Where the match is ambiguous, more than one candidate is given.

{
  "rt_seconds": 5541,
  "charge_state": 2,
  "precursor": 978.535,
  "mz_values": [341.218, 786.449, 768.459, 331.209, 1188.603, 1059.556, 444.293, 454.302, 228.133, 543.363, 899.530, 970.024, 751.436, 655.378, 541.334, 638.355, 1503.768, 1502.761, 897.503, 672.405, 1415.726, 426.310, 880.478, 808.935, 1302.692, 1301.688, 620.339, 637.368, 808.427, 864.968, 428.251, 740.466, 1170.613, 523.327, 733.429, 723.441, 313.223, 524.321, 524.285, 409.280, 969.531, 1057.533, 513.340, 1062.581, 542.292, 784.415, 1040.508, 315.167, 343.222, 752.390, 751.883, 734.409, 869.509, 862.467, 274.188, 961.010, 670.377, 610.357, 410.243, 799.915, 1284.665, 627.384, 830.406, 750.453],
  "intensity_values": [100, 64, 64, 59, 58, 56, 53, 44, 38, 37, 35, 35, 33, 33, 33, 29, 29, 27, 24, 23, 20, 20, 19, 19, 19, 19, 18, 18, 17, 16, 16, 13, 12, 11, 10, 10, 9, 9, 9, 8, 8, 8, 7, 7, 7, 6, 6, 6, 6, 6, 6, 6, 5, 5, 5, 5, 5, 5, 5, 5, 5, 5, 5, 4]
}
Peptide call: LNIISNLEC(cam)INEVIGVR, probability 99%
Calculated monoisotopic mass: 1955.0510 Da
Matched intensity: 90%
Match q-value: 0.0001
Order taken from the database: L1-N2, V16-R17
Interpreted peaks:
ion	m/z
b_2+	228.133
y_2+	274.188
a_3+	313.223
ISN internal	315.167
y_3+	331.209
b_3+	341.218
a_4+	426.310
NIIS internal	428.251
y_4+	444.293
b_4+	454.302
a_5+	513.340
b_5-H2O+	523.327
b_5+	541.334
y_5+	543.363
a_6+	627.384
b_6-H2O+	637.368
b_6-NH3+	638.355
b_6+	655.378
y_6+	672.405
a_7+	740.466
b_7-H2O+	750.453
b_7-NH3+	751.436
y_13++	751.883
y_13++ isotope	752.390
b_7+	768.459
y_7+	786.449
y_14-NH3++	799.915
y_14++	808.427
y_14++ isotope	808.935
y_15++	864.968
a_8+	869.509
b_8-NH3+	880.478
b_8+	897.503
y_8+	899.530
precursor-H2O++	969.531
precursor-NH3++	970.024
b_9-NH3+	1040.508
b_9+	1057.533
y_9+	1059.556
b_10+	1170.613
y_10+	1188.603
b_11+	1284.665
y_11+	1301.688
y_11+ isotope	1302.692
y_12+	1415.726
y_13+	1502.761
y_13+ isotope	1503.768

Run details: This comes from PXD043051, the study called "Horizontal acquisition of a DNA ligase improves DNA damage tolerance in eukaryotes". The sample was taken from Adineta vaga. Sample conditions: material: whole animal soluble protein extract. Digestion was done with trypsin. MS/MS acquired on timsTOF Pro.